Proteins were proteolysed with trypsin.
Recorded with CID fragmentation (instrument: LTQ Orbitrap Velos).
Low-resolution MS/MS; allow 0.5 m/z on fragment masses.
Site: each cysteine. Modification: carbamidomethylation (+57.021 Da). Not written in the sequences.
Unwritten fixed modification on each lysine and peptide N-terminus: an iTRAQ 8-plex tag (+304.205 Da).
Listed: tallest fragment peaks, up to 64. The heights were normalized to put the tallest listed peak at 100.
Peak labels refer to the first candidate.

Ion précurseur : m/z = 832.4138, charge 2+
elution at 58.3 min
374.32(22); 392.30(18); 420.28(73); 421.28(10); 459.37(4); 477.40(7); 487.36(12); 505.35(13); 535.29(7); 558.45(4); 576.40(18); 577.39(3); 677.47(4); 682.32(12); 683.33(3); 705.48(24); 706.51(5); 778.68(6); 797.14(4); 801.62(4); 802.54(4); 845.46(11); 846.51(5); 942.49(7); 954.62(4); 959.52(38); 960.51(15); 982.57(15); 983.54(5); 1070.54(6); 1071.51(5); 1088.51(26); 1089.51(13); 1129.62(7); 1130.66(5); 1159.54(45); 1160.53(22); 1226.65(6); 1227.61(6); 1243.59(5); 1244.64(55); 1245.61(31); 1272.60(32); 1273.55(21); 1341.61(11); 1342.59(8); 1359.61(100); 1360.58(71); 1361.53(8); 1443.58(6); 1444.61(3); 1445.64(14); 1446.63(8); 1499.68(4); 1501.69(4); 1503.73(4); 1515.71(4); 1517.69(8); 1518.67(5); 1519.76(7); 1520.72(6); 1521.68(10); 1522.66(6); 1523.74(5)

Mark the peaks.
420.28 y4, 535.29 y5 +D, 682.32 y6 +F, 845.46 y7 +Y, 959.52 y8 +N, 1088.51 y9 +E, 1159.54 y10 +A, 1272.60 y11 +L, 392.30 b1 +S, 505.35 b2 +L, 576.40 b3 +A, 705.48 b4 +E, 982.57 b6 +NY, 1129.62 b7 +F, 1244.64 b8 +D, 942.49 y8-NH3, 1070.54 y9-H2O, 487.36 b2-H2O, 558.45 b3-H2O, 801.62 b5-H2O, 1226.65 b8-H2O, 477.40 a2, 677.47 a4, 954.62 a6, 421.28 y4 iso1, 577.39 b3 iso1, 683.33 y6 iso1, 706.51 b4 iso1, 846.51 y7 iso1, 960.51 y8 iso1, 983.54 b6 iso1, 1089.51 y9 iso1, 1130.66 b7 iso1, 1160.53 y10 iso1, 1245.61 b8 iso1, 1273.55 y11 iso1

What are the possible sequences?
SLAENYFDSTGR
Match confidence: secure

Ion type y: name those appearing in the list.
y4, y5, y6, y7, y8, y9, y10 and y11.

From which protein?
Glutathione S-transferase LANCL1 (Lancl1, Q9QX69, Rattus norvegicus), residues 16 to 27.

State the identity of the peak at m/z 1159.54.
m/z 1159.54 = y10; the last 10 residues (AENYFDSTGR), charge 1+.